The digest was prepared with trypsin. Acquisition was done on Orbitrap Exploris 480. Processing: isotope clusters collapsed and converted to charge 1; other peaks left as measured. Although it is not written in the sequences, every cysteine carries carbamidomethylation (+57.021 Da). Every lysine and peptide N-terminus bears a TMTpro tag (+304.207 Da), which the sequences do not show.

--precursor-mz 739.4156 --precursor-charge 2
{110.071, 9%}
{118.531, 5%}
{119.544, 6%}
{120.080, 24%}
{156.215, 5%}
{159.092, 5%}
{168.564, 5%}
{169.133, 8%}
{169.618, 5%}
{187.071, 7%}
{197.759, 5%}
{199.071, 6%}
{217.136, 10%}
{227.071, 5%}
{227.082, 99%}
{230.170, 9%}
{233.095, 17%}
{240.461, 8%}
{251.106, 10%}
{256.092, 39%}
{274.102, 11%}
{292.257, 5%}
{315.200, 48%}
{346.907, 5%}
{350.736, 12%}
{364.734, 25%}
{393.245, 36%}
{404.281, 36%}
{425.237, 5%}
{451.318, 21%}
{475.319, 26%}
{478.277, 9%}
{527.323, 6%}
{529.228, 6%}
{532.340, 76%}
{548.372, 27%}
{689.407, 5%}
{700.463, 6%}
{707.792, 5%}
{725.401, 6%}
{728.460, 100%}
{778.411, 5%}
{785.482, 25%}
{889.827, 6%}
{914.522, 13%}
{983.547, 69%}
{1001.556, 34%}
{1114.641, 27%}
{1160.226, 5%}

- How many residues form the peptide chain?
  12 residues long.

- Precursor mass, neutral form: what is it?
  Mass (neutral) 1476.817 Da, computed as (m/z − 1.00728) × 2.

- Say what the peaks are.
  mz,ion
251.106,y2 +MT
404.281,b1 +V
475.319,b2 +A
532.340,b3 +G
728.460,b5 +PV
785.482,b6 +G
914.522,b7 +E
1001.556,b8 +S
1114.641,b9 +L
233.095,y2-H2O
983.547,b8-H2O
700.463,a5
187.071,GE internal
256.092,GES-H2O internal
274.102,GES internal

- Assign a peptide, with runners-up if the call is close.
  VAGPVGESLIMT
Confidence: 0.99
Next best: none

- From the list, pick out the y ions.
  y2.

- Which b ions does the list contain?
  b1, b2, b3, b5, b6, b7, b8 and b9.

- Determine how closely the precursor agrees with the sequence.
  The deviation from the calculated m/z of 739.4164 is -1.1 ppm.

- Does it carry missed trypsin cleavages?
  It has none.